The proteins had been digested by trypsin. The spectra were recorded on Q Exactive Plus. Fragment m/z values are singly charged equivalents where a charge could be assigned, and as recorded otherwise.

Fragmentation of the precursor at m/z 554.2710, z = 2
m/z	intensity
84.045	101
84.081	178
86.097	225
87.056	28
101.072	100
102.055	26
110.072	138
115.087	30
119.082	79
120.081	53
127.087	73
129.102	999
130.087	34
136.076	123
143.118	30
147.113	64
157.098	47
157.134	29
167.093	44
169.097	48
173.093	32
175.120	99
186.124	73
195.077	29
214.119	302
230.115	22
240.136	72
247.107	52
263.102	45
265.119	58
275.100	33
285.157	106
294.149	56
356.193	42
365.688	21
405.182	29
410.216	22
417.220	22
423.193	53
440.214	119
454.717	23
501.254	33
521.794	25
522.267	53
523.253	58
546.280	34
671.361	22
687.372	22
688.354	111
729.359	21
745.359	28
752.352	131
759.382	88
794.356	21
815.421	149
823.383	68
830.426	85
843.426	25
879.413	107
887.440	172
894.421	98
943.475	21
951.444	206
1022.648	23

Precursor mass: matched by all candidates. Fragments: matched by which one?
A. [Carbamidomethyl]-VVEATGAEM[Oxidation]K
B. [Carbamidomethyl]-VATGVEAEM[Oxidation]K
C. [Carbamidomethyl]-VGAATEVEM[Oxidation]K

C = [Carbamidomethyl]-VGAATEVEM[Oxidation]K.

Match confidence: probable
Peak assignments:
- 84.05: imm E-H2O
- 84.08: imm K-NH3
- 102.06: imm E
- 129.10: a1
- 130.09: y1-NH3
- 147.11: y1
- 157.10: b1
- 173.09: internal AT
- 186.12: a2
- 214.12: b2
- 285.16: b3
- 294.15: y2
- 356.19: b4
- 405.18: y3-H2O
- 423.19: y3
- 522.27: y4
- 688.35: y6-CH4SO
- 752.35: y6
- 823.38: y7
- 830.43: y8-CH4SO
- 894.42: y8
- 951.44: y9